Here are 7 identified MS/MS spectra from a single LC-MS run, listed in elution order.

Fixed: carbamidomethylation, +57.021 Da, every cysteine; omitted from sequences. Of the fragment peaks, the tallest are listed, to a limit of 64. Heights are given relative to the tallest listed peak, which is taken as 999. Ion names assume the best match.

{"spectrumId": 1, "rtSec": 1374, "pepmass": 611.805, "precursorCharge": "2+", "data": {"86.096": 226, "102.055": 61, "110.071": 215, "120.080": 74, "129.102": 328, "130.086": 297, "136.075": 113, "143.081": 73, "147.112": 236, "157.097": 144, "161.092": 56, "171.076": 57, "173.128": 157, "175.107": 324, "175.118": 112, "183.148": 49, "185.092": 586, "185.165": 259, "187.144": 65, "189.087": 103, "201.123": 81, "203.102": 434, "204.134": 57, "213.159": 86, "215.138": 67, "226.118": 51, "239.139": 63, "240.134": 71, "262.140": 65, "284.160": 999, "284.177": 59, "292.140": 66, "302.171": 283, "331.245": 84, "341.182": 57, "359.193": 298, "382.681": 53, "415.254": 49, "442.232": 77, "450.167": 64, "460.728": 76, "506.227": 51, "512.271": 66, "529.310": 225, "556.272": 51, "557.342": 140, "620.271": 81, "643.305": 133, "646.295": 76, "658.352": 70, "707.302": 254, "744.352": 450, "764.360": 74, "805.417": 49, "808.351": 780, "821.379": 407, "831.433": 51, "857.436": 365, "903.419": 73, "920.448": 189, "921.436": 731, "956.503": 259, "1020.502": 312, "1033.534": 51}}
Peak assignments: 147.112 [y1 +K] | 262.140 [y2 +D] | 359.193 [y3 +P] | 506.227 [y4 +M[Oxidation]] | 620.271 [y5 +N] | 707.302 [y6 +S] | 808.351 [y7 +T] | 921.436 [y8 +L] | 1020.502 [y9 +V] | 203.102 [b2 +TT] | 302.171 [b3 +V] | 415.254 [b4 +L] | 129.102 [y1-H2O] | 130.086 [y1-NH3] | 341.182 [y3-H2O] | 442.232 [y4-CH4SO] | 556.272 [y5-CH4SO] | 643.305 [y6-CH4SO] | 744.352 [y7-CH4SO] | 857.436 [y8-CH4SO] | 903.419 [y8-H2O] | 956.503 [y9-CH4SO] | 185.092 [b2-H2O] | 284.160 [b3-H2O] | 175.107 [a2] | 161.092 [TS-CO internal] | 171.076 [TS-H2O internal] | 173.128 [TV-CO internal] | 185.165 [VL-CO internal] | 187.144 [LT-CO internal] | 189.087 [TS internal] | 201.123 [TV internal] | 213.159 [VL internal] | 215.138 [LT internal] | 450.167 [TSNM[Oxidation] internal] | 86.096 [Imm-L/I]
Peptide: TTVLTSNM[Oxidation]PDK (99%)
PTMs: oxidation on M8
Intensity explained: 76%
Order not fixed by the main ion series: none

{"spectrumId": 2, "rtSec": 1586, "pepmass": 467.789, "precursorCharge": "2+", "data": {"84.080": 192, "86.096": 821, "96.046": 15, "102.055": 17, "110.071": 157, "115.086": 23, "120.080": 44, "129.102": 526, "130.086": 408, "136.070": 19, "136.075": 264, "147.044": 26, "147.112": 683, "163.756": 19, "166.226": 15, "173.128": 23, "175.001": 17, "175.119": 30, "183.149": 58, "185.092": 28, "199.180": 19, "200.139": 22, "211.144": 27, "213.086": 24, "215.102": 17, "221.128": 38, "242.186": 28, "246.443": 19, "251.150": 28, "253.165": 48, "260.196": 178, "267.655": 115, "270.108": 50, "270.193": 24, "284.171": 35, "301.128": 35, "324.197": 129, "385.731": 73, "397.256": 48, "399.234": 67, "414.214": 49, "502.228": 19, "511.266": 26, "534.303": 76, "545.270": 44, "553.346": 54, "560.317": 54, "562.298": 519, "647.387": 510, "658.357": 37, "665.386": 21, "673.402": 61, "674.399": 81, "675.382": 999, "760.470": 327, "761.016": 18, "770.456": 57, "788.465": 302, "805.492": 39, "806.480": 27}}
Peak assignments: 147.112 [y1 +K] | 260.196 [y2 +I] | 665.386 [y5 +EYI] | 270.193 [b2 +LR] | 399.234 [b3 +E] | 562.298 [b4 +Y] | 675.382 [b5 +I] | 788.465 [b6 +I] | 129.102 [y1-H2O] | 130.086 [y1-NH3] | 242.186 [y2-H2O] | 253.165 [b2-NH3] | 545.270 [b4-NH3] | 658.357 [b5-NH3] | 770.456 [b6-H2O] | 385.731 [b6-H2O++] | 534.303 [a4] | 647.387 [a5] | 760.470 [a6] | 84.080 [Imm-K-NH3] | 86.096 [Imm-L/I] | 102.055 [Imm-E] | 136.075 [Imm-Y]
Peptide: LREYIIK (95%)
PTMs: none
Intensity explained: 81%
Order not fixed by the main ion series: L1-R2

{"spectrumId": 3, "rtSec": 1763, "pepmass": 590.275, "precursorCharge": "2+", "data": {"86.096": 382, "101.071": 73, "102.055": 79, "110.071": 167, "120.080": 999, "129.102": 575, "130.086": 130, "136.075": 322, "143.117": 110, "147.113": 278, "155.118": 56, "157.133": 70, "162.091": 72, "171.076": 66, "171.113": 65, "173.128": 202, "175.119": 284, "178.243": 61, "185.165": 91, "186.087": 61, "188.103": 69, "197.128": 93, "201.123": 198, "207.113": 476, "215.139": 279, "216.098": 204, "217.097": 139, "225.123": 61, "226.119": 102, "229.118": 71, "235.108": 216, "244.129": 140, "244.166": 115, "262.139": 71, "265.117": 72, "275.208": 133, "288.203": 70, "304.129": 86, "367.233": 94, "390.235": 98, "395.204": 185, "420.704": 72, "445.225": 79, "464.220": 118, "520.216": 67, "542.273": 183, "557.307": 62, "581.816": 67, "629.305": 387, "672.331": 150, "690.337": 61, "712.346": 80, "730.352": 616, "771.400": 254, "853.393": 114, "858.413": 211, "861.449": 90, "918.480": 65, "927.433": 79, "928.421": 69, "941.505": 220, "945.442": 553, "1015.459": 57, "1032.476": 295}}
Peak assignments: 175.119 [y1 +R] | 395.204 [y3 +GY] | 542.273 [y4 +F] | 629.305 [y5 +S] | 730.352 [y6 +T] | 858.413 [y7 +Q] | 945.442 [y8 +S] | 1032.476 [y9 +S] | 235.108 [b2 +FS] | 712.346 [y6-H2O] | 420.704 [y7-H2O++] | 927.433 [y8-H2O] | 928.421 [y8-NH3] | 464.220 [y8-H2O++] | 217.097 [b2-H2O] | 304.129 [b3-H2O] | 207.113 [a2] | 188.103 [SQ-CO internal] | 216.098 [SQ internal] | 101.071 [Imm-Q] | 120.080 [Imm-F] | 136.075 [Imm-Y]
Peptide: FSSQTSFGYR (99%)
PTMs: none
Intensity explained: 52%
Order not fixed by the main ion series: G8-Y9

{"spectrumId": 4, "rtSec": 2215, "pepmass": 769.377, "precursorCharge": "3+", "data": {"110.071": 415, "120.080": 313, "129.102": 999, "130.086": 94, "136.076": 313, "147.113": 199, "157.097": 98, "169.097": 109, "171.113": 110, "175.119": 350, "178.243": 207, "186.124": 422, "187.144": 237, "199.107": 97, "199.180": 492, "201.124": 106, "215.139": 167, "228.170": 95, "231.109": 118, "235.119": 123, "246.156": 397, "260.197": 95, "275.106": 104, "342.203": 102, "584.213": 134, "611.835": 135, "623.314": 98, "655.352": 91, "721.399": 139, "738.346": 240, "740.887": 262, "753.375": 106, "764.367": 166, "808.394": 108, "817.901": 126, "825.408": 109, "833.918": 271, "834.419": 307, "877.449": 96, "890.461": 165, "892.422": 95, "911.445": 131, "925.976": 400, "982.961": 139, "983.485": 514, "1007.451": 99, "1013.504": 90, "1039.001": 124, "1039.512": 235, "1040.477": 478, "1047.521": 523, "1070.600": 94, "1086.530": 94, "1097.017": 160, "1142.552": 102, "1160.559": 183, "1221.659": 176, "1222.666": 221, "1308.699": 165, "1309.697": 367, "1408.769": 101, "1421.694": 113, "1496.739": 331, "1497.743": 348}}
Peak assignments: 175.119 [y1 +R] | 721.399 [y6] | 1013.504 [y8 +EY] | 1142.552 [y9 +E] | 1496.739 [y12 +PEK] | 982.961 [y16++] | 1040.477 [y17++ +D] | 1097.017 [y18++ +I] | 342.203 [b3 +LID] | 186.124 [y3-H2O++] | 808.394 [y13-H2O++] | 199.180 [a2] | 110.071 [Imm-H] | 120.080 [Imm-F] | 136.076 [Imm-Y] | 1497.743 [y12 13C]
Peptide: LIDAMEHPEKEEYANFTIR (90%)
PTMs: none
Intensity explained: 32%
Order not fixed by the main ion series: A4-H7, P8-K10, E12-Y13, A14-I18

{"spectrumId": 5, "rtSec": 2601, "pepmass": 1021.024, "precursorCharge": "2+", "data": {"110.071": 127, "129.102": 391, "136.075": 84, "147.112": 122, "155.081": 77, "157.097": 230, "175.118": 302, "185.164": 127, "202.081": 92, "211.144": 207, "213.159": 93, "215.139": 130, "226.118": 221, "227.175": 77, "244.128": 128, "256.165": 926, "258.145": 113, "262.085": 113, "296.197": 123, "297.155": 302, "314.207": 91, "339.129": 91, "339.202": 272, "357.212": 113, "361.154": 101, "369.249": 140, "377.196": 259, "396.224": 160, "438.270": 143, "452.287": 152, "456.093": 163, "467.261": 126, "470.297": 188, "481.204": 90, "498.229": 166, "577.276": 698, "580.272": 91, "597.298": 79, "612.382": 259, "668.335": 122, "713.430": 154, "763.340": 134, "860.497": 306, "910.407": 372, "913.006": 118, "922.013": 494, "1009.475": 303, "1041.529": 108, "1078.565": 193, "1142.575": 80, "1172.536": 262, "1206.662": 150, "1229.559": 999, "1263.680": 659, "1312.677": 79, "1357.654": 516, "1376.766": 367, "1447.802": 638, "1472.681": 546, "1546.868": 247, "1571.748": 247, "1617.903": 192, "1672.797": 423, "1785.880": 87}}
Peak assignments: 175.118 [y1 +R] | 377.196 [y3 +AM] | 577.276 [y5 +AE] | 763.340 [y7 +AD] | 910.407 [y8 +F] | 1009.475 [y9 +V] | 1172.536 [y10 +Y] | 1229.559 [y11 +G] | 1357.654 [y12 +K] | 1472.681 [y13 +D] | 1571.748 [y14 +V] | 1672.797 [y15 +T] | 1785.880 [y16 +I] | 157.097 [b2 +GV] | 256.165 [b3 +V] | 369.249 [b4 +I] | 470.297 [b5 +T] | 452.287 [b5-H2O] | 129.102 [a2] | 185.164 [VI-CO internal] | 213.159 [VI internal] | 215.139 [IT internal] | 244.128 [DK internal] | 296.197 [VIT-H2O internal] | 314.207 [VIT internal] | 136.075 [Imm-Y]
Peptide: GVVITVDKGYVFADAEAMR (99%)
PTMs: none
Intensity explained: 52%
Order not fixed by the main ion series: G1-V2, A13-D14, A15-E16, A17-M18

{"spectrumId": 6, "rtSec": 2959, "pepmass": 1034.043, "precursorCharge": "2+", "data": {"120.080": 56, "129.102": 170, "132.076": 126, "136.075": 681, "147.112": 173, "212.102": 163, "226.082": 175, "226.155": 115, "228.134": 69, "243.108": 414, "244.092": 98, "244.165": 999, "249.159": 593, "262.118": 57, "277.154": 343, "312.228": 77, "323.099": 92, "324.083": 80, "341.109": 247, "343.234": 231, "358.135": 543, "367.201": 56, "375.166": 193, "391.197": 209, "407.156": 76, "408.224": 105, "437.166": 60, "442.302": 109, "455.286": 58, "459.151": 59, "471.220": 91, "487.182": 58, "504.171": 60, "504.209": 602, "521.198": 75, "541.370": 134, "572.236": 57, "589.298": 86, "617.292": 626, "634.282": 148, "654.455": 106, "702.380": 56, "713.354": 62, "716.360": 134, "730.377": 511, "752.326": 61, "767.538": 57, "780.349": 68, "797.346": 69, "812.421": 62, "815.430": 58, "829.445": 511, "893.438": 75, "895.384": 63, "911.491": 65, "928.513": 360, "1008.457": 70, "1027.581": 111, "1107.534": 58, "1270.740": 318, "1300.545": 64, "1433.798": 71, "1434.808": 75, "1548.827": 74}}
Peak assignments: 147.112 [y1 +K] | 244.165 [y2 +P] | 343.234 [y3 +V] | 442.302 [y4 +V] | 541.370 [y5 +V] | 654.455 [y6 +I] | 767.538 [y7 +I] | 1270.740 [y11] | 1433.798 [y12 +Y] | 1548.827 [y13 +D] | 277.154 [b2 +YL] | 391.197 [b3 +N] | 634.282 [b5 +QD] | 797.346 [b6 +Y] | 1300.545 [b10] | 129.102 [y1-H2O] | 226.155 [y2-H2O] | 249.159 [a2] | 312.228 [IVV internal] | 358.135 [NQD internal] | 375.166 [YPN internal] | 407.156 [QDY internal] | 455.286 [EIIV internal] | 471.220 [LNQD internal] | 504.209 [QDYP internal] | 521.198 [NQDY internal] | 617.292 [PNYEI internal] | 730.377 [PNYEII internal] | 136.075 [Imm-Y] | 1434.808 [y12 13C]
Peptide: YLNQDYPNYEIIVVVPK (99%)
PTMs: none
Intensity explained: 66%
Order not fixed by the main ion series: Y1-L2, P7-E10

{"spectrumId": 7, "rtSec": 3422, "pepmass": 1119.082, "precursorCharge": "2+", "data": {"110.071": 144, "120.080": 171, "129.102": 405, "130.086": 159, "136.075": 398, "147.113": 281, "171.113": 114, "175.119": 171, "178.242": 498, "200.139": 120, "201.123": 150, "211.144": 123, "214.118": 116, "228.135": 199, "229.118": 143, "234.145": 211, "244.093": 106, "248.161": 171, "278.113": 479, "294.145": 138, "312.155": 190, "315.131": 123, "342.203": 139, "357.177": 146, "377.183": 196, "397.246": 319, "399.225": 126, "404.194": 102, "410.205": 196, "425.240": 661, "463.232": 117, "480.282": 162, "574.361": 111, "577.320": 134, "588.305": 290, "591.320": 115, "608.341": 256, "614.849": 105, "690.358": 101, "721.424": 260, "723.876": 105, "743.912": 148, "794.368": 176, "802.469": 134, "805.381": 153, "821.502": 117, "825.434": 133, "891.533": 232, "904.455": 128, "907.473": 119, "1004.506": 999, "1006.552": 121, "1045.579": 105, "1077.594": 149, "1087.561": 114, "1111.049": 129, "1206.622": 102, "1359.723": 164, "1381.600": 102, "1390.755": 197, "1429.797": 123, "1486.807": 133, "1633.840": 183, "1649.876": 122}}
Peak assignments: 147.113 [y1 +K] | 234.145 [y2 +S] | 574.361 [y5 +NLL] | 802.469 [y7 +ID] | 1045.579 [y9 +KD] | 1429.797 [y13] | 1486.807 [y14 +G] | 743.912 [y14++] | 1649.876 [y15 +Y] | 825.434 [y15++] | 312.155 [b3 +[Gln->pyro-Glu]-QTV] | 425.240 [b4 +L] | 588.305 [b5 +Y] | 129.102 [y1-H2O] | 130.086 [y1-NH3] | 614.849 [y11-NH3++] | 294.145 [b3-H2O] | 397.246 [a4] | 136.075 [Imm-Y]
Peptide: [Gln->pyro-Glu]-QTVLYYGPSSLKDIDNLLSK (90%)
PTMs: cyclisation to pyroglutamate on the N-terminus
Intensity explained: 34%
Order not fixed by the main ion series: Q1-V3, P8-L11, K12-D13, I14-D15, N16-L18

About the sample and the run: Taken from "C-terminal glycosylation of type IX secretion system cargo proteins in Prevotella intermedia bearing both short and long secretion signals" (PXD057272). Biological source: Prevotella intermedia ATCC 25611 = DSM 20706. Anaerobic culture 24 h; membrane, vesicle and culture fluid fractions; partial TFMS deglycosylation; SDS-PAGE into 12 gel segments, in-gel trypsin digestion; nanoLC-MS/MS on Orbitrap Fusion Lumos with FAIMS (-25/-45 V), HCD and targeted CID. Enzyme: trypsin. The measurements were made on Orbitrap Fusion Lumos.